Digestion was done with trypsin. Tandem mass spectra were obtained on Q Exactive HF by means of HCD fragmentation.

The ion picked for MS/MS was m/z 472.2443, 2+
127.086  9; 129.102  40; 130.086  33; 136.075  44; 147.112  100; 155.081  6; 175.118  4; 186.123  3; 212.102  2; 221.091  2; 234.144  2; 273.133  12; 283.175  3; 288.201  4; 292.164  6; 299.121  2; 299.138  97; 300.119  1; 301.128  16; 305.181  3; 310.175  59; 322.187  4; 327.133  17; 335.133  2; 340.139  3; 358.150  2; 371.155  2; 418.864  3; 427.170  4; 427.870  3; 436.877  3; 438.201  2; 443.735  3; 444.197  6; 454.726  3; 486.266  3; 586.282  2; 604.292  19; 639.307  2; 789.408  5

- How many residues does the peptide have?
  10 residues.

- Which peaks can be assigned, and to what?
  y1 +K (147.112), y2 +S (234.144), y3 +A (305.181), y6 +PSD (604.292), y8 +GK (789.408), y9^2 +P (443.735), b2 +GP (155.081), b3 +G (212.102), b7 (639.307), y1-18 (129.102), y1-17 (130.086), y6-18 (586.282), b4-18 (322.187), a2 (127.086), int. PGK (283.175), int. PSD (300.119), int. PSDA (371.155)

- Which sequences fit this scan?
  GPGKPSDASK (99%)

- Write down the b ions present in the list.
  b2, b3 and b7.

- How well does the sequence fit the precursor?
  Compared with the calculated m/z (472.2458), the error amounts to -3.2 ppm.

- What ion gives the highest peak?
  Ion: y1. m/z: 147.112. Corresponds to the last residue (K), charge 1+.

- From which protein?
  Titin (Ttn, A2ASS6), residues 21358 to 21367.